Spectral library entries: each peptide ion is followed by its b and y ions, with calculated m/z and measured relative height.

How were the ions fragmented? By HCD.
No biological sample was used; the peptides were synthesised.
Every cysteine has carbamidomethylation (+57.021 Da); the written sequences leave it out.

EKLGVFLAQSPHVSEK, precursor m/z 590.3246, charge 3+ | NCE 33
147.1128 = 756 <y1>
258.1448 = 680 <b2>
276.1554 = 63 <y2>
300.1610 = 216 <y5(2+)>
348.6874 = 272 <y6(2+)>
363.1874 = 472 <y3>
371.2289 = 496 <b3>
392.2034 = 154 <y7(2+)>
428.2504 = 98 <b4>
456.2327 = 161 <y8(2+)>
462.2558 = 419 <y4>
491.7513 = 249 <y9(2+)>
527.3188 = 155 <b5>
548.2933 = 309 <y10(2+)>
599.3148 = 344 <y5>
621.8275 = 397 <y11(2+)>
671.3617 = 159 <y12(2+)>
696.3675 = 1000 <y6>
699.8724 = 215 <y13(2+)>
756.4145 = 284 <y14(2+)>
783.3995 = 716 <y7>
911.4581 = 418 <y8>
982.4952 = 736 <y9>
1095.5793 = 238 <y10>

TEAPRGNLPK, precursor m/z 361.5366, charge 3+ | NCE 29
147.1128 = 293 <y1>
231.0975 = 301 <b2>
244.1656 = 1000 <y2>
342.7112 = 18 <y6(2+)>
357.2496 = 16 <y3>
363.6801 = 16 <b7(2+)>
391.2376 = 346 <y7(2+)>
426.7561 = 849 <y8(2+)>
491.2774 = 357 <y9(2+)>
528.3140 = 19 <y5>
726.3529 = 69 <b7>
781.4679 = 76 <y7>

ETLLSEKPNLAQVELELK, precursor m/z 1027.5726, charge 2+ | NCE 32
147.1128 = 182 <y1>
231.0975 = 192 <b2>
260.1969 = 330 <y2>
344.1816 = 464 <b3>
389.2395 = 113 <y3>
457.2657 = 133 <b4>
502.3235 = 198 <y4>
544.2977 = 62 <b5>
627.3586 = 31 <y11(2+)>
631.3661 = 195 <y5>
662.8590 = 79 <b12(2+)>
673.3403 = 68 <b6>
691.4061 = 108 <y12(2+)>
712.3932 = 60 <b13(2+)>
730.4345 = 121 <y6>
776.9145 = 57 <b14(2+)>
799.4434 = 44 <y14(2+)>
801.4352 = 45 <b7>
855.9855 = 67 <y15(2+)>
858.4931 = 74 <y7>
912.5275 = 65 <y16(2+)>
929.5302 = 125 <y8>
963.0513 = 32 <y17(2+)>
1042.6143 = 50 <y9>
1125.6150 = 39 <b10>
1156.6572 = 85 <y10>
1196.6521 = 86 <b11>
1253.7100 = 1000 <y11>
1324.7107 = 58 <b12>
1381.8049 = 170 <y12>
1510.8475 = 103 <y13>
1552.8217 = 54 <b14>
1597.8795 = 220 <y14>
1794.9484 = 39 <b16>

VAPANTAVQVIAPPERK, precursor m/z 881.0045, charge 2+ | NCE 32
147.1128 = 13 <y1>
171.1128 = 42 <b2>
268.1656 = 44 <b3>
303.2139 = 66 <y2>
339.2027 = 26 <b4>
453.2456 = 26 <b5>
529.3093 = 70 <y4>
554.2933 = 172 <b6>
625.3304 = 73 <b7>
626.3621 = 1000 <y5>
697.3992 = 446 <y6>
711.9068 = 55 <y13(2+)>
724.3988 = 44 <b8>
795.9517 = 478 <y15(2+)>
810.4832 = 340 <y7>
831.4703 = 65 <y16(2+)>
852.4574 = 73 <b9>
909.5516 = 248 <y8>
951.5258 = 45 <b10>
1037.6102 = 435 <y9>
1064.6099 = 19 <b11>
1135.6470 = 17 <b12>
1136.6786 = 301 <y10>
1207.7157 = 208 <y11>
1308.7634 = 118 <y12>
1422.8064 = 92 <y13>
1493.8435 = 48 <y14>
1590.8962 = 42 <y15>

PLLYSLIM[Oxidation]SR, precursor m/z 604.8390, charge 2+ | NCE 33
175.1190 = 34 <y1>
211.1441 = 1000 <b2>
262.1510 = 32 <y2>
324.2282 = 373 <b3>
409.1864 = 57 <y3>
443.2286 = 22 <y7(2+)>
487.2915 = 46 <b4>
499.7706 = 6 <y8(2+)>
522.2704 = 179 <y4>
556.3126 = 20 <y9(2+)>
574.3235 = 31 <b5>
635.3545 = 192 <y5>
687.4076 = 14 <b6>
722.3865 = 441 <y6>
885.4499 = 591 <y7>
998.5339 = 606 <y8>
1111.6180 = 163 <y9>